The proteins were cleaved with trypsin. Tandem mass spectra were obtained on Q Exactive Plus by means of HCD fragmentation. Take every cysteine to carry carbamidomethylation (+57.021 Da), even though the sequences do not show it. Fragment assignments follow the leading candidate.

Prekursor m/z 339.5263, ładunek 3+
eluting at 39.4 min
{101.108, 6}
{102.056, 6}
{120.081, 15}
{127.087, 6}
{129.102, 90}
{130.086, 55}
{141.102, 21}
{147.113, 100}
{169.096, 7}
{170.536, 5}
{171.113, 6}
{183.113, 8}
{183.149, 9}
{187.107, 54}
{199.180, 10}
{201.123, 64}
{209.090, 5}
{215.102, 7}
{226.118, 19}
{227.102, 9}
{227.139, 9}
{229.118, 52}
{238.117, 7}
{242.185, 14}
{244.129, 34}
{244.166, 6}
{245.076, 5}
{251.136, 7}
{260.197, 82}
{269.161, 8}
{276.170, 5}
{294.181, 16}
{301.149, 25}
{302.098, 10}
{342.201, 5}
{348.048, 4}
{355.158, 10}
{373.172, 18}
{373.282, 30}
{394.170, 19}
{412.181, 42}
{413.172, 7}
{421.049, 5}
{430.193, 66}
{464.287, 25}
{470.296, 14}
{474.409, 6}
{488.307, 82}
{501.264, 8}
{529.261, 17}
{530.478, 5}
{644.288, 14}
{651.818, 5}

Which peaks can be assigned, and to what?
147.113	y1
260.197	y2
373.282	y3
488.307	y4
244.129	b2
373.172	b3
430.193	b4
529.261	b5
644.288	b6
129.102	y1-H2O
130.086	y1-NH3
242.185	y2-H2O
470.296	y4-H2O
226.118	b2-H2O
227.102	b2-NH3
355.158	b3-H2O
412.181	b4-H2O
101.108	a1
501.264	a5
187.107	internal-VD-CO
201.123	internal-DL-CO
215.102	internal-VD
229.118	internal-DL
245.076	internal-DE
302.098	internal-DEG
342.201	internal-DLL
102.056	imm E

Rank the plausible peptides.
KDEGVDLLK
ID confidence: secure

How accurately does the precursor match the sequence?
The theoretical value, m/z 339.5256, yields a relative error of +2.1 ppm.

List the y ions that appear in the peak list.
y1, y2, y3 and y4.

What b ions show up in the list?
b2, b3, b4, b5 and b6.